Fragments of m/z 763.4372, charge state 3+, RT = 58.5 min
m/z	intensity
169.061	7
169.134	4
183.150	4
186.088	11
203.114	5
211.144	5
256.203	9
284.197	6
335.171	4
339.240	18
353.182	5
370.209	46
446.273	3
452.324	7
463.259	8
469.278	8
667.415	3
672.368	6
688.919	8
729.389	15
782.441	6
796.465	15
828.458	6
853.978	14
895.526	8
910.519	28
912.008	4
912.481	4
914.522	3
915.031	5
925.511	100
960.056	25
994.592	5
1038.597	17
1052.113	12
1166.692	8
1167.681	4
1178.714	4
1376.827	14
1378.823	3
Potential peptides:
1. GQK[Propionyl]VLDSGAPIKIPVGPETLGR (prob. 0.90)
Calculated monoisotopic mass: 2287.2900 Da; Matched intensity: 88%; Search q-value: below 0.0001; Protein match: ATP synthase F(1) complex subunit beta, mitochondrial (ATP5F1B, P06576); Order not shown by the fragments: G1-Q2, S7-A9, P10-I11, P17-E18, T19-R22
Annotation:
169.061: b2-NH3
183.150: internal-PI-CO
186.088: b2
211.144: internal-PI
256.203: internal-K[Propionyl]V-CO
284.197: internal-K[Propionyl]V
339.240: internal-PIK
353.182: b3-NH3
370.209: b3
446.273: y4
452.324: internal-PIKI
463.259: y9(2+)
469.278: b4
672.368: y6
688.919: y13(2+)
729.389: y7
796.465: y16(2+)
828.458: y8
853.978: y17(2+)
910.519: y18(2+)
912.481: b9
925.511: y9
960.056: y19(2+)
1038.597: y10
1052.113: y20(2+)
1166.692: y11
1376.827: y13

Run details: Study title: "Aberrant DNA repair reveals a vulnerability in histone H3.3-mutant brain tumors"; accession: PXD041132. The sample derives from Homo sapiens. Total extracts run on SDS-PAGE; histone and SNAP-H3.3 bands excised, propionylated, trypsin digested, C8 StageTip cleaned; C18 nanoLC 50-min gradient, Q Exactive HF DDA top10. Sample details: strain: U2OS; material: cells (histone gel bands from total extract). Digested with trypsin. These are HCD spectra acquired on Q Exactive HF.